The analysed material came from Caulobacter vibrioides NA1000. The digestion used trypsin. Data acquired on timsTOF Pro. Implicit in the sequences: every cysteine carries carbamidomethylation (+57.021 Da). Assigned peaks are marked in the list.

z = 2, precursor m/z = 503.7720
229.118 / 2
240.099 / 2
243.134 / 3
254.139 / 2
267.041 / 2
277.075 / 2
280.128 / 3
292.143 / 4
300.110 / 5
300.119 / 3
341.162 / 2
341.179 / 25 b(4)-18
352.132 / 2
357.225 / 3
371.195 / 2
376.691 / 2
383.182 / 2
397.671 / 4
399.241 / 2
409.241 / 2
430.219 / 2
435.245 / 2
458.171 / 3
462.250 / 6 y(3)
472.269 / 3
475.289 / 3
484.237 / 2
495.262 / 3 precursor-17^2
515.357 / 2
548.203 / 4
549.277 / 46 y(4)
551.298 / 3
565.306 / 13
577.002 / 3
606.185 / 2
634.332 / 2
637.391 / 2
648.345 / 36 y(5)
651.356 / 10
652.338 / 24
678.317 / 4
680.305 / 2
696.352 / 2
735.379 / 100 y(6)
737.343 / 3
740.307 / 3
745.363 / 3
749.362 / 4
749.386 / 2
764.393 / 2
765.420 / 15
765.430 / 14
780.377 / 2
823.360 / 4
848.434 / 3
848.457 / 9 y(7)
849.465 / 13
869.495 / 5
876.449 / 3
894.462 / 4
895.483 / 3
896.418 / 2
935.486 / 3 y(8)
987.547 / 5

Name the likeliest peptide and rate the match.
{"ASISVSWTR": "very strong"}
Probable second peptide in the scan: IEISAYGVR (2+, m/z 504.28): 243.134 b(2); 565.306 y(5); 652.338 y(6); 765.420 y(7); 894.462 y(8)